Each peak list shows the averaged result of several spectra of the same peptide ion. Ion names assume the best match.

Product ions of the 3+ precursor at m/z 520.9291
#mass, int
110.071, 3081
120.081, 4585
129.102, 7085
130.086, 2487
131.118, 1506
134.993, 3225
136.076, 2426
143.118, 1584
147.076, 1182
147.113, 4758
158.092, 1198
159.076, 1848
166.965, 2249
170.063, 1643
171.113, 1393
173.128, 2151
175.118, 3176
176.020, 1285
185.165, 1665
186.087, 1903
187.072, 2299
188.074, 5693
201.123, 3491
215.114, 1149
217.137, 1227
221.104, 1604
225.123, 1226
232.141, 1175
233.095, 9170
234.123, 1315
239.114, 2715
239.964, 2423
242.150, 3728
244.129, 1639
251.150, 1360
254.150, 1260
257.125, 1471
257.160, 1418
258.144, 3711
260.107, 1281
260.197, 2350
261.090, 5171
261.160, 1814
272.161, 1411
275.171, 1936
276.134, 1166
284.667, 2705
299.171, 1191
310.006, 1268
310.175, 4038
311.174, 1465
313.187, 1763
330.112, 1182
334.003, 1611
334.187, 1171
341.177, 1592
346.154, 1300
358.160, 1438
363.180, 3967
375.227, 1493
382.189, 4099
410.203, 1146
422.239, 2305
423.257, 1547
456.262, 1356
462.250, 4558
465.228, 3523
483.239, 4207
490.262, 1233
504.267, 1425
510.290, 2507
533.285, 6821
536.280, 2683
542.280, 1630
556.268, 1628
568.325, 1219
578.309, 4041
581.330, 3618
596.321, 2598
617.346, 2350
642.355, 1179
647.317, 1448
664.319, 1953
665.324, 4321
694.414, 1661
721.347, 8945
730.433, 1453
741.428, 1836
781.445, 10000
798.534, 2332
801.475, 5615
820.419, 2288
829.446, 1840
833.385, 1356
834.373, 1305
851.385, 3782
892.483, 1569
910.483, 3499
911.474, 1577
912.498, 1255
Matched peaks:
imm. H: 110.07
imm. F: 120.08
y1-H2O+: 129.10
y1-NH3+: 130.09
y1+: 147.11
a2+: 217.14
y2-H2O+: 257.16
y2-NH3+: 258.14
y2+: 275.17
b3+: 382.19
y3+: 422.24
b4-H2O+: 465.23
b4+: 483.24
a5+: 568.33
b5-H2O+: 578.31
b5+: 596.32
Putative peptide: MIHTLLGEEN[Deamidated]FQK
P(correct): 0.99
Molecular formula: C69H109N17O22S; Theoretical neutral mass: 1559.7654 Da; Cleavages seen: 6 of 12; From protein: Aminopeptidase N (pepN, P04825); Position in protein: 390-402

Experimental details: Species of origin: Escherichia coli. Fragmentation type: HCD.